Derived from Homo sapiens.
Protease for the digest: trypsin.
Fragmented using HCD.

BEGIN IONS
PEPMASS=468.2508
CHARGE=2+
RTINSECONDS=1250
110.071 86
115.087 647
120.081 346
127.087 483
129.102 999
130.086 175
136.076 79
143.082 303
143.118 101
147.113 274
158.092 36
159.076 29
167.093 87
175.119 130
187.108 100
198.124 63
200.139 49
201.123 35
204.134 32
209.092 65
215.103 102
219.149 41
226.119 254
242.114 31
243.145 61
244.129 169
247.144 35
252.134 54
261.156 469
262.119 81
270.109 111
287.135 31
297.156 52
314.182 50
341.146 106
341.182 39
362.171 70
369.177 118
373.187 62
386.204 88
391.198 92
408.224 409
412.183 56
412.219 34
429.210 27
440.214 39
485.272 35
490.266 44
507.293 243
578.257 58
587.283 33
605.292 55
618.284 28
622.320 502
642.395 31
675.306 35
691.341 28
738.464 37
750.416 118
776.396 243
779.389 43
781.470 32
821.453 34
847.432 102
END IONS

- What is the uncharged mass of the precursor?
  Neutral mass = 2 × (m/z − 1.00728) = 934.487 Da.

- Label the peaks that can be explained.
  y1 (147.113) | y2 (261.156) | y3 (408.224) | y4 (507.293) | y5 (622.320) | y6 (750.416) | y7 (821.453) | b3 (314.182) | b4 (429.210) | y1-H2O (129.102) | y1-NH3 (130.086) | y2-H2O (243.145) | y2-NH3 (244.129) | y3-NH3 (391.198) | y4-NH3 (490.266) | y5-NH3 (605.292) | b3-NH3 (297.156) | b4-NH3 (412.183) | a2 (158.092) | int. DVF (362.171) | imm F (120.081)

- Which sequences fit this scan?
  [+43.0058]-AAKDVFNK
Assignment confidence: secure, 99%

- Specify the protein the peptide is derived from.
  Non-selective voltage-gated ion channel VDAC3 (VDAC3, Q9Y277), residues 13 to 20.

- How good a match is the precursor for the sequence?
  The calculated m/z equals 468.2509; accordingly, the error equals -0.2 ppm.

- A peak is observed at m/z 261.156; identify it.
  The peak at m/z 261.156 belongs to y2, i.e. the last 2 residues (NK), charge 1+.